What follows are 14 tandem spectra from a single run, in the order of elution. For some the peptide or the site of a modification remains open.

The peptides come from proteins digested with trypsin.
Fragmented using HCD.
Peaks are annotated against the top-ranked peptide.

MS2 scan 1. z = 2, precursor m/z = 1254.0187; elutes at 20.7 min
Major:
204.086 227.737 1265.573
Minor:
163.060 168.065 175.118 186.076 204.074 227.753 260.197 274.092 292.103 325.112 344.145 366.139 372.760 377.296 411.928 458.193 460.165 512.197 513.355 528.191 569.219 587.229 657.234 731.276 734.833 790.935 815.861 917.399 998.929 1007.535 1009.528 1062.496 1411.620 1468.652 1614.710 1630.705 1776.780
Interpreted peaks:
| m/z | ion |
|---|---|
| 168.065 | HexNAc-2H2O oxonium |
| 186.076 | HexNAc-H2O oxonium |
| 204.086 | HexNAc oxonium |
| 260.197 | y2 |
| 344.145 | b3 |
| 366.139 | HexHexNAc oxonium |
| 458.193 | b4 |
| 460.165 | internal-NETD |
| 512.197 | HexHexNAcFuc oxonium |
| 528.191 | Hex2HexNAc oxonium |
| 569.219 | b5-H2O |
| 587.229 | b5 |
| 734.833 | Y2 2+ |
| 815.861 | Y3 2+ |
| 1062.496 | Y0 |
| 1265.573 | Y1 |
| 1411.620 | Y1+Fuc |
| 1468.652 | Y2 |
| 1614.710 | Y2+Fuc |
| 1630.705 | Y3 |
Plausible peptides:
* DEVNETDLK, glycosylated (about 1445 Da of glycan, composition uncertain), probability 0.90
Observed mass: 2506.023 Da

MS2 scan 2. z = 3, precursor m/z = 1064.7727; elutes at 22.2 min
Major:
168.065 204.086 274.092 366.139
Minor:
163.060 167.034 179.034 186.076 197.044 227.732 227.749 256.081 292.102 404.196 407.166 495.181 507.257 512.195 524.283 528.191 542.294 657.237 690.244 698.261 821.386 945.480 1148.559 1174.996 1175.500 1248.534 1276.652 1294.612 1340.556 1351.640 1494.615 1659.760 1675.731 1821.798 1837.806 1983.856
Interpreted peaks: no ion series assigned
Plausible peptides: none found
Observed mass: 3191.296 Da

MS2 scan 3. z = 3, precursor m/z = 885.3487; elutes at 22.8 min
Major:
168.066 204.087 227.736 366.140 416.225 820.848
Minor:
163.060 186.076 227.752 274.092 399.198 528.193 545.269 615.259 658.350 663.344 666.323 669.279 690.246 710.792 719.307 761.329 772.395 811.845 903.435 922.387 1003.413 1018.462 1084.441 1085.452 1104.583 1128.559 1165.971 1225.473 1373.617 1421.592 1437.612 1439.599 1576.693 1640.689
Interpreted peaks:
| m/z | ion |
|---|---|
| 168.066 | HexNAc-2H2O oxonium |
| 186.076 | HexNAc-H2O oxonium |
| 204.087 | HexNAc oxonium |
| 366.140 | HexHexNAc oxonium |
| 399.198 | y4-NH3 |
| 416.225 | y4 |
| 528.193 | Hex2HexNAc oxonium |
| 545.269 | y5 |
| 615.259 | Y2 3+ |
| 658.350 | y6 |
| 669.279 | Y3 3+ |
| 719.307 | Y0 2+ |
| 772.395 | y7 |
| 820.848 | Y1 2+ |
| 903.435 | y8 |
| 922.387 | Y2 2+ |
| 1003.413 | Y3 2+ |
| 1018.462 | y9 |
| 1084.441 | Y4 2+ |
| 1437.612 | Y0 |
| 1640.689 | Y1 |
Plausible peptides:
* M(+15.99)NGTDMNLEPGSR, glycosylated (about 1216 Da of glycan, composition uncertain), probability 0.90
Observed mass: 2653.024 Da

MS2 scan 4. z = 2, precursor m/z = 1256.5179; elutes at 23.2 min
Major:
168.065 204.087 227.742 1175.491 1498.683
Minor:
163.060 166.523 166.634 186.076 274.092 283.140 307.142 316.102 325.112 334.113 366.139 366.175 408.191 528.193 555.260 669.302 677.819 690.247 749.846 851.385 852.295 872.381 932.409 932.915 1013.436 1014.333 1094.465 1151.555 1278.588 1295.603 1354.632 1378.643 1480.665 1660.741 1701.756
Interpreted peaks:
| m/z | ion |
|---|---|
| 168.065 | HexNAc-2H2O oxonium |
| 186.076 | HexNAc-H2O oxonium |
| 204.087 | HexNAc oxonium |
| 283.140 | internal-PGQ |
| 307.142 | y2 |
| 366.139 | HexHexNAc oxonium |
| 408.191 | y3 |
| 528.193 | Hex2HexNAc oxonium |
| 555.260 | y4 |
| 669.302 | y5 |
| 749.846 | Y1 2+ |
| 851.385 | Y2 2+ |
| 932.409 | Y3 2+ |
| 932.915 | Y3 2+ 13C |
| 1013.436 | Y4 2+ |
| 1094.465 | Y5 2+ |
| 1151.555 | y10 |
| 1295.603 | Y0 |
| 1498.683 | Y1 |
| 1701.756 | Y2 |
Plausible peptides:
* GSPGQTVNFTC(+57.02)K, glycosylated (about 1216 Da of glycan, composition uncertain), probability 0.90
Observed mass: 2511.021 Da

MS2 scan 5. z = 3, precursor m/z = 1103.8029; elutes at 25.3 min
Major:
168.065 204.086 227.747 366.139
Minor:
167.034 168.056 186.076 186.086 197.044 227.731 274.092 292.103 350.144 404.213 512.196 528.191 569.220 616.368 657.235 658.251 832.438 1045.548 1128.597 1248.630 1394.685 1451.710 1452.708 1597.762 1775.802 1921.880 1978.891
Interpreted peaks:
| m/z | ion |
|---|---|
| 168.065 | HexNAc-2H2O oxonium |
| 186.076 | HexNAc-H2O oxonium |
| 204.086 | HexNAc oxonium |
| 366.139 | HexHexNAc oxonium |
| 404.213 | y4 |
| 512.196 | HexHexNAcFuc oxonium |
| 528.191 | Hex2HexNAc oxonium |
| 616.368 | y6 |
| 832.438 | y8 |
| 1045.548 | Y0 |
| 1248.630 | Y1 |
| 1394.685 | Y1+Fuc |
| 1451.710 | Y2 |
| 1452.708 | Y2 13C |
| 1597.762 | Y2+Fuc |
| 1775.802 | Y4 |
Plausible peptides:
* NVTDLVEGAK, glycosylated (about 2264 Da of glycan, composition uncertain), probability 0.90
Observed mass: 3308.387 Da

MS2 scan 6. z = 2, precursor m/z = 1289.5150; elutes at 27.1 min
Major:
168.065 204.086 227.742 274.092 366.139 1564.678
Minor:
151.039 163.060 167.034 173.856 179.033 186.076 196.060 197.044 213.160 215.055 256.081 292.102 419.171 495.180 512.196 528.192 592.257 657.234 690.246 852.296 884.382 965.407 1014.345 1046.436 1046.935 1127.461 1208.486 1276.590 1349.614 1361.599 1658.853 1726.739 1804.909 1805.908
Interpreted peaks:
| m/z | ion |
|---|---|
| 168.065 | HexNAc-2H2O oxonium |
| 186.076 | HexNAc-H2O oxonium |
| 204.086 | HexNAc oxonium |
| 366.139 | HexHexNAc oxonium |
| 419.171 | b3-H2O |
| 528.192 | Hex2HexNAc oxonium |
| 592.257 | y5 |
| 884.382 | b7 |
| 965.407 | Y3 2+ |
| 1046.436 | Y4 2+ |
| 1046.935 | Y4 2+ 13C |
| 1127.461 | Y5 2+ |
| 1361.599 | Y0 |
| 1564.678 | Y1 |
Plausible peptides:
* WSYVAYNESDK, glycosylated (about 1216 Da of glycan, composition uncertain), probability 0.90
Observed mass: 2577.015 Da

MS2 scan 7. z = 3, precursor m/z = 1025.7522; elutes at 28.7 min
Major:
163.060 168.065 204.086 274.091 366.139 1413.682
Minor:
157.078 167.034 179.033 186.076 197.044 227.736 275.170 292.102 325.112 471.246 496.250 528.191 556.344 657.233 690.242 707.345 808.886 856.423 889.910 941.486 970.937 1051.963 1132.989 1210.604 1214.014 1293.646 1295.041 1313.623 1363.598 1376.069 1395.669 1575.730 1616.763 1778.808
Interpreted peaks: no ion series assigned
Plausible peptides: no reliable match
Observed mass: 3074.235 Da

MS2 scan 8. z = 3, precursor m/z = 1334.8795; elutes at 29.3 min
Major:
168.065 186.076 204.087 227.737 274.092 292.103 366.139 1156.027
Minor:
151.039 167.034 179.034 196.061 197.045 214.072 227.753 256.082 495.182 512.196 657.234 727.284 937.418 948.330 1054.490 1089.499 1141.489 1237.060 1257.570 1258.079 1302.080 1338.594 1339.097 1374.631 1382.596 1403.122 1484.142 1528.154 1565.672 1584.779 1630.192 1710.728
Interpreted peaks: no ion series assigned
Plausible peptides: no confident match
Observed mass: 4001.617 Da

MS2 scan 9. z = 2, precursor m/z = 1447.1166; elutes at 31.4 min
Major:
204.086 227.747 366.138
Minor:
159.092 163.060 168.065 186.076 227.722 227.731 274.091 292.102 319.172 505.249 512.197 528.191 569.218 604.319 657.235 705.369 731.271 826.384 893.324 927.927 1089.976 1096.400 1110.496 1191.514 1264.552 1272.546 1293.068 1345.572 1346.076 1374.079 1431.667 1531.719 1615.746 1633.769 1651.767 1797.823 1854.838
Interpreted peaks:
| m/z | ion |
|---|---|
| 159.092 | immonium W |
| 168.065 | HexNAc-2H2O oxonium |
| 186.076 | HexNAc-H2O oxonium |
| 204.086 | HexNAc oxonium |
| 319.172 | y3 |
| 366.138 | HexHexNAc oxonium |
| 505.249 | y4 |
| 512.197 | HexHexNAcFuc oxonium |
| 528.191 | Hex2HexNAc oxonium |
| 604.319 | y5 |
| 705.369 | y6 |
| 826.384 | Y1 2+ |
| 927.927 | Y2 2+ |
| 1089.976 | Y4 2+ |
| 1651.767 | Y1 |
| 1797.823 | Y1+Fuc |
| 1854.838 | Y2 |
Plausible peptides:
* ETWNNVTVWGSR carrying about 1445 Da of N-glycan of unsettled composition, probability 0.90
Observed mass: 2892.219 Da

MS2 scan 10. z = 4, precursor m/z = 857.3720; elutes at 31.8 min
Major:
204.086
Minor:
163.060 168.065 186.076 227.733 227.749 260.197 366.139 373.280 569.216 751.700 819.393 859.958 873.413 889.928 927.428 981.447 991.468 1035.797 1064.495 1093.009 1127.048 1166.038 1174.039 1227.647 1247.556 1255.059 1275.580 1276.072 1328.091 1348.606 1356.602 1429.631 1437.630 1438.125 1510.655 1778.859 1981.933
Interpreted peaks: no ion series assigned
Plausible peptides: none found
Observed mass: 3425.459 Da

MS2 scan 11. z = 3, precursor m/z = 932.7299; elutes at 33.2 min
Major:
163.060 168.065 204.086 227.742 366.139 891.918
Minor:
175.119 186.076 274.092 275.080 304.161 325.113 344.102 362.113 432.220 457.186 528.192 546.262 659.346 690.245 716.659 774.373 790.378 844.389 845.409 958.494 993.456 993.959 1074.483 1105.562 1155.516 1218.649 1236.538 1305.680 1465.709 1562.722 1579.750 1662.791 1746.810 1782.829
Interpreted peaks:
| m/z | ion |
|---|---|
| 168.065 | HexNAc-2H2O oxonium |
| 175.119 | y1 |
| 186.076 | HexNAc-H2O oxonium |
| 204.086 | HexNAc oxonium |
| 275.080 | b2 |
| 304.161 | y2 |
| 344.102 | b3-H2O |
| 362.113 | b3 |
| 366.139 | HexHexNAc oxonium |
| 432.220 | y3 |
| 457.186 | b4-H2O |
| 528.192 | Hex2HexNAc oxonium |
| 546.262 | y4 |
| 659.346 | y5 |
| 716.659 | Y3 3+ |
| 774.373 | y6 |
| 790.378 | Y0 2+ |
| 845.409 | y7 |
| 891.918 | Y1 2+ |
| 958.494 | y8 |
| 993.456 | Y2 2+ |
| 993.959 | Y2 2+ 13C |
| 1074.483 | Y3 2+ |
| 1105.562 | y9 |
| 1155.516 | Y4 2+ |
| 1218.649 | y10 |
| 1236.538 | Y5 2+ |
| 1305.680 | y11 |
| 1465.709 | y12 |
| 1579.750 | Y0 |
| 1782.829 | Y1 |
Plausible peptides:
* NC(+57.02)SIFLADINQER with an N-glycan of about 1216 Da, composition not settled, probability 0.90
Observed mass: 2795.168 Da

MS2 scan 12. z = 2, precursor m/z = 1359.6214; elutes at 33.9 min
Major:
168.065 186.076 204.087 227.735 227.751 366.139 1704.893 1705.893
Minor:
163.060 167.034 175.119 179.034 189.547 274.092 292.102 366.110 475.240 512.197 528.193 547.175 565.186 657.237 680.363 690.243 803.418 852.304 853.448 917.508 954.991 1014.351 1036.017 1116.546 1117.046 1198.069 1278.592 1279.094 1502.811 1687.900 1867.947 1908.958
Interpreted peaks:
| m/z | ion |
|---|---|
| 168.065 | HexNAc-2H2O oxonium |
| 175.119 | y1 |
| 186.076 | HexNAc-H2O oxonium |
| 204.087 | HexNAc oxonium |
| 366.139 | HexHexNAc oxonium |
| 475.240 | y3 |
| 528.193 | Hex2HexNAc oxonium |
| 803.418 | y6 |
| 1116.546 | Y4 2+ |
| 1704.893 | Y1 |
| 1705.893 | Y1 13C |
Plausible peptides:
* VLNSTAISLQWNR with an N-glycan of about 1216 Da, composition not settled, probability 0.90
Observed mass: 2717.228 Da

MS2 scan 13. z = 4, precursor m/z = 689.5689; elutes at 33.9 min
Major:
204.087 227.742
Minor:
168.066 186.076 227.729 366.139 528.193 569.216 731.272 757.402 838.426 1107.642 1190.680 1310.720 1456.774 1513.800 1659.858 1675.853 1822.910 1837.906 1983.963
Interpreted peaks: no ion series assigned
Plausible peptides: no peptide assigned
Observed mass: 2754.246 Da

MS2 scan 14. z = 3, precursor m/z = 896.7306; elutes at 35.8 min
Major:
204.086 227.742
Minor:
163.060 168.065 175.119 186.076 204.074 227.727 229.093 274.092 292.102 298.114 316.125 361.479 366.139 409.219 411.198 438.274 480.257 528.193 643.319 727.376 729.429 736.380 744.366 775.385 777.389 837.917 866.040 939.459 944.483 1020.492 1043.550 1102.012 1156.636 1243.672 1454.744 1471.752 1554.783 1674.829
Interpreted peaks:
| m/z | ion |
|---|---|
| 168.065 | HexNAc-2H2O oxonium |
| 175.119 | y1 |
| 186.076 | HexNAc-H2O oxonium |
| 204.086 | HexNAc oxonium |
| 229.093 | b2 |
| 298.114 | b3-H2O |
| 316.125 | b3 |
| 366.139 | HexHexNAc oxonium |
| 409.219 | y3 |
| 411.198 | b4-H2O |
| 480.257 | y4 |
| 528.193 | Hex2HexNAc oxonium |
| 643.319 | y5 |
| 736.380 | Y0 2+ |
| 744.366 | y6 |
| 837.917 | Y1 2+ |
| 939.459 | Y2 2+ |
| 944.483 | y8 |
| 1020.492 | Y3 2+ |
| 1043.550 | y9 |
| 1156.636 | y10 |
| 1243.672 | y11 |
| 1471.752 | Y0 |
| 1674.829 | Y1 |
Plausible peptides:
* NNSLVSLTYASFR, glycosylated (about 1216 Da of glycan, composition uncertain), probability 0.90
Observed mass: 2687.170 Da